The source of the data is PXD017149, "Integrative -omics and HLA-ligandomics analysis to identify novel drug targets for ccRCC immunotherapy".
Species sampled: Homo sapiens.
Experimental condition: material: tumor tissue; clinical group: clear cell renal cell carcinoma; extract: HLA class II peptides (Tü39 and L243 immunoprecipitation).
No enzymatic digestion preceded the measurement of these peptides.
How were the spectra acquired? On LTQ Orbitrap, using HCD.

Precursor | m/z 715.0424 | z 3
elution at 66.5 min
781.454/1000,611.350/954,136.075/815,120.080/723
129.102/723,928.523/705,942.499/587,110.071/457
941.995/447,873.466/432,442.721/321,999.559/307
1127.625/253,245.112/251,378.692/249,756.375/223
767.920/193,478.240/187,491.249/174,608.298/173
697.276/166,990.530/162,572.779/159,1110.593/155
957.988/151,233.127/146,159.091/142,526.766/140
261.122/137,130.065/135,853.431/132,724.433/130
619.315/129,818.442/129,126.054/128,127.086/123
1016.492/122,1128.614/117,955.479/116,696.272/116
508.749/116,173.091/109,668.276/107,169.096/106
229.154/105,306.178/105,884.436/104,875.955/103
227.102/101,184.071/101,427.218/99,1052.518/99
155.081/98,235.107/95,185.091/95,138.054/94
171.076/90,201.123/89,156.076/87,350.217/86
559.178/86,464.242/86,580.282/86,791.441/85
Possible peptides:
#1 YPHSRLFDQAFGLPRLPE | 99%
Molecular formula: C100H147N27O26 | Monoisotopic mass: 2142.1011 Da | Bond coverage: 10 of 17 | From protein: Heat shock protein beta-1 (HSPB1, P04792) | Observed mass: 2142.105 Da
Annotation:
m/z 110.071: H immonium
m/z 120.080: F immonium
m/z 136.075: Y immonium
m/z 227.102: y2-H2O
m/z 233.127: a2
m/z 245.112: y2
m/z 261.122: b2
m/z 306.178: y5++
m/z 442.721: b7-NH3++
m/z 508.749: b8++
m/z 572.779: b9++
m/z 608.298: b10++
m/z 611.350: y5
m/z 724.433: y6
m/z 781.454: y7
m/z 873.466: y15++
m/z 884.436: b7-NH3
m/z 928.523: y8
m/z 941.995: y16++
m/z 942.499: y16++ isotope
m/z 990.530: y17++
m/z 999.559: y9
m/z 1016.492: b8
m/z 1110.593: y10-NH3
m/z 1127.625: y10